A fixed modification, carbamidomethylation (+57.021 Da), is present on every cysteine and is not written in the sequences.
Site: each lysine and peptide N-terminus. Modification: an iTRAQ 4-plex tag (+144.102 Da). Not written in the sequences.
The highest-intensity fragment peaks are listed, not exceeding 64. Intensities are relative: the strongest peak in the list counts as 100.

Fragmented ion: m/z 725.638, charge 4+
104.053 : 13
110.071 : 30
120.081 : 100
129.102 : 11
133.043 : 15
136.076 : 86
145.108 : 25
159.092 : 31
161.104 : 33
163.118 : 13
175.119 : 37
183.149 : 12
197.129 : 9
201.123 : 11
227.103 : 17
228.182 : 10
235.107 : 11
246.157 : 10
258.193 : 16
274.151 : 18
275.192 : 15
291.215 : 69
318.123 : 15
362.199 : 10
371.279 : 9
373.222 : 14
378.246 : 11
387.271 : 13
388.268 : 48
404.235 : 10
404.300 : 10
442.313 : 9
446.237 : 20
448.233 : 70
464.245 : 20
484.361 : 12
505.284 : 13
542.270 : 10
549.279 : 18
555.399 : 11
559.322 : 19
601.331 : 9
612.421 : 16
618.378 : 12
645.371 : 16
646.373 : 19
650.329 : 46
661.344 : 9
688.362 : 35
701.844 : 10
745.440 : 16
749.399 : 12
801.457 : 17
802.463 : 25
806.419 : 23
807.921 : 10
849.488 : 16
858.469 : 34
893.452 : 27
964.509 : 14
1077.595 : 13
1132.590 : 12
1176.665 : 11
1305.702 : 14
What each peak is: 120.081 (imm(F)); 136.076 (imm(Y)); 291.215 (y1); 388.268 (y2); 688.362 (b5); 858.469 (b7); 159.092 (imm(W)); 145.108 (tag ion); 446.237 (b3); 559.322 (b4); 274.151 (b1); 246.157 (a1)
Top candidate: ETAIELGYLTAEQFDEWVKPK
Confidence: 90%
Modifications: only the fixed ones | Molecular formula: C126[13C]9H207N28[15N]3O39 | Theoretical neutral mass: 2898.5380 Da | Bonds covered: 7 of 20 | Neutral mass: 2898.523 Da

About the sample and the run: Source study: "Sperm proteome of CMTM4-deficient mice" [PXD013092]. The sample was prepared from Mus musculus. Recorded for this sample: material: sperm; itraq mix: Cmtm4 knockout and wild type. The enzyme used for digestion was trypsin. Measured on Q Exactive.